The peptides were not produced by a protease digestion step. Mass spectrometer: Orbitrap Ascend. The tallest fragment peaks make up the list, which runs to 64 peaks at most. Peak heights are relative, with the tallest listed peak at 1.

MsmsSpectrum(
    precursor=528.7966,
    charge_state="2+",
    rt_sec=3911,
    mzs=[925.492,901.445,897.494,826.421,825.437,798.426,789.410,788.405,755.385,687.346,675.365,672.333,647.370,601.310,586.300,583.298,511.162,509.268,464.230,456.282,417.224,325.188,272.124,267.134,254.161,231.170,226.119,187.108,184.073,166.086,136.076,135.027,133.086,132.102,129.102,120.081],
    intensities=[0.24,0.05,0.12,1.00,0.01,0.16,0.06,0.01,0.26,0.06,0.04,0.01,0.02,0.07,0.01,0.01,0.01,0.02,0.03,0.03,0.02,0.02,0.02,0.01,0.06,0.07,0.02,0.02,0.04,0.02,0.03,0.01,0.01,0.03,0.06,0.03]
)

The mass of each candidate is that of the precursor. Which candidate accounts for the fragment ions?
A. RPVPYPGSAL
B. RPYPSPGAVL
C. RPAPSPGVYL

RPYPSPGAVL, listed as B.

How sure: 0.99
Peak assignments:
| m/z | ion |
|---|---|
| 132.102 | y1 |
| 136.076 | imm(Y) |
| 226.119 | internal PGA |
| 231.170 | y2 |
| 254.161 | b2 |
| 325.188 | internal PGAV |
| 417.224 | b3 |
| 456.282 | y5 |
| 509.268 | internal PSPGAV |
| 583.298 | b5-H2O |
| 601.310 | b5 |
| 755.385 | b7 |
| 798.426 | a8 |
| 826.421 | b8 |
| 897.494 | a9 |
| 925.492 | b9 |